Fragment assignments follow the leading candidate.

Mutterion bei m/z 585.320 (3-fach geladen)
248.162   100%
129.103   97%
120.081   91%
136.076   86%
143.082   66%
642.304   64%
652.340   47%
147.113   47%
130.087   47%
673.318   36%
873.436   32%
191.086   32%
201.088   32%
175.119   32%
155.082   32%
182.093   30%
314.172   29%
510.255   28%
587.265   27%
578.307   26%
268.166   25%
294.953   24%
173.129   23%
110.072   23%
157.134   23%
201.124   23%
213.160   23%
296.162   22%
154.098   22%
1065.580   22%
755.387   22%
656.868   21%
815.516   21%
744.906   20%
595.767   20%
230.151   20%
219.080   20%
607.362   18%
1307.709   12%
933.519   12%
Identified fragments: [(248.162, "y2"), (129.103, "y1-H2O"), (120.081, "Imm-F"), (136.076, "Imm-Y"), (652.340, "b6-NH3"), (147.113, "y1"), (130.087, "y1-NH3"), (673.318, "y5"), (873.436, "y7"), (201.088, "internal EA"), (182.093, "b2-H2O"), (314.172, "internal ALE"), (510.255, "y4"), (173.129, "internal SL-CO"), (201.124, "internal SL"), (213.160, "internal LV"), (296.162, "b3-NH3"), (656.868, "y11++"), (230.151, "y2-H2O")]
Possible identities: {"QALEARLVSLYFDTK": 0.90}
Molecular formula: C80H128N20O24
Calculated mass: 1752.9410 Da
Intensity explained: 60%
From protein: 26S proteasome non-ATPase regulatory subunit 11 (PSMD11, O00231)
Position in protein: 127-141
Order not fixed by the main ion series: Q1-E4, A5-V8, S9-L10, F12-D13

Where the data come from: Source species: Homo sapiens. Peptides were produced with trypsin as the protease. The fragments were produced by HCD.